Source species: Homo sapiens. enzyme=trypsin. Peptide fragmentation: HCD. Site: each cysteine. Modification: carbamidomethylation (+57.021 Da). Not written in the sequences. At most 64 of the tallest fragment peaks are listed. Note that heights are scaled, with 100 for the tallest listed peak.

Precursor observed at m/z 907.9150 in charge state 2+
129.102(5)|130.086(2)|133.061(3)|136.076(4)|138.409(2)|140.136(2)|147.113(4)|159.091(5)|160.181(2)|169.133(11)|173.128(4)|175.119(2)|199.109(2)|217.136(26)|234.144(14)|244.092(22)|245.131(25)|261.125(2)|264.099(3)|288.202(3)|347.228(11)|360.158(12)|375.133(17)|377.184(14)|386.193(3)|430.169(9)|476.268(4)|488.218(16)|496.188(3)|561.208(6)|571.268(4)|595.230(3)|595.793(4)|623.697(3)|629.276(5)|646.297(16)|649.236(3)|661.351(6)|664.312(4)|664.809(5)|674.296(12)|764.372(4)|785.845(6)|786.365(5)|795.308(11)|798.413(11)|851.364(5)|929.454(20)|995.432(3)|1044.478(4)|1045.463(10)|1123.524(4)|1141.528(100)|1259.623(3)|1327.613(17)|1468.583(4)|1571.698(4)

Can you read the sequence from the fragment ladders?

With a charge of 2+, the precursor at m/z 907.9150 amounts to 1813.815 Da as a neutral molecule.

Start at 19.018 (water plus a proton) and follow the y series from the C-terminus:
y1 147.113: +128.095 = K
y2 234.144: +87.031 = S
y3 347.228: +113.084 = L/I
y4 476.268: +129.040 = E
y6 661.351: +185.083 = perhaps A + N, or G + Q (order unknown)
y7 798.413: +137.062 = H
y8 929.454: +131.041 = M
y9 1044.478: +115.024 = D
y10 1141.528: +97.050 = P
y11 1327.613: +186.085 = W
Subtract the last y ion from the whole peptide (MH+): 487.21 = a stretch that the mass alone does not identify

Take a proton (1.007) as the start and read the b series from the N-terminus:
b2 245.131: +244.124 = perhaps F + P, or L/I + M (order unknown)
b3 360.158: +115.027 = D
b4 488.218: +128.060 = Q
b5 674.296: +186.078 = W
b 1468.583: +794.287 = a stretch that the mass alone does not identify
From the last b ion to the whole peptide (MH+, less water): 328.23 = a stretch that the mass alone does not identify

Together the steps give <244.124>DQWPDMH<185.083>ELSK, with each open stretch written as its mass. Leu and Ile weigh the same, so both are written L.

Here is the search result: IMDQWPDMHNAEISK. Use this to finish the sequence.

IM accounts for the 244.124 gap (calc. 244.125).
NA accounts for the 185.083 gap (calc. 185.080).
Total: 1813.813 Da calculated, 1813.815 Da from the precursor.

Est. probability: 99%
Interpreted peaks:
y1-H2O 129.102
y1-NH3 130.086
y1 147.113
imm W 159.091
a2 217.136
y2 234.144
int(DQ) 244.092
b2 245.131
y3 347.228
b3 360.158
int(MDQ) 375.133
int(DQW) 430.169
y4 476.268
b4 488.218
int(MDQW) 561.208
y10++ 571.268
int(PDMHN) 595.230
a5 646.297
y6 661.351
y11++ 664.312
y11++ isotope 664.809
b5 674.296
y13++ 785.845
y7 798.413
y14++ 851.364
y8 929.454
y9 1044.478
y10-H2O 1123.524
y10 1141.528
y11 1327.613
b12 1468.583